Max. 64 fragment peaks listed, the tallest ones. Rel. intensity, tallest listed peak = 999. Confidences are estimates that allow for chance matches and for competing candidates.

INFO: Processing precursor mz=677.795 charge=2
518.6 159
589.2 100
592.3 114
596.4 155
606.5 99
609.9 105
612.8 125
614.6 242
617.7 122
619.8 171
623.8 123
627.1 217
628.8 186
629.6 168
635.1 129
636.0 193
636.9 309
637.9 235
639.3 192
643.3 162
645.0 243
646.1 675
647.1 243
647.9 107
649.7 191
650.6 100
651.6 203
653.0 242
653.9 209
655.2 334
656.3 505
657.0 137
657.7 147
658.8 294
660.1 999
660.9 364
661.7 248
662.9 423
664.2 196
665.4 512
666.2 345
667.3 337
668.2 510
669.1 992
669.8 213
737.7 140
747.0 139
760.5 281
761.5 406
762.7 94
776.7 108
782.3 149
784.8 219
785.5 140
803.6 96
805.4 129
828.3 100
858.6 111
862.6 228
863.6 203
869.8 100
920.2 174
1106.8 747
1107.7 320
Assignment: TM[Oxidation]DETDQTIER - 99%
Modifications: oxidation on M2 | Molecular formula: C52H87N15O25S | Theoretical neutral mass: 1353.5718 Da | Bond coverage: 4 of 10 | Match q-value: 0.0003 | Organism: Selaginella moellendorffii | Stretches of unproven order: T1-M2, D3-E4, D6-Q7, T8-R11
Annotation: {"518.6": "y4", "761.5": "y6", "862.6": "y7", "1106.8": "y9", "669.1": "parent-H2O 2+", "762.7": "y6 iso1", "1107.7": "y9 iso1"}

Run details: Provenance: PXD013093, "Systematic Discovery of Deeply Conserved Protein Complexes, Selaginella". Species: Selaginella moellendorffii. The digestion used trypsin. Run on Orbitrap Fusion Lumos. Fragment masses are of low resolution, good to about 0.5 m/z.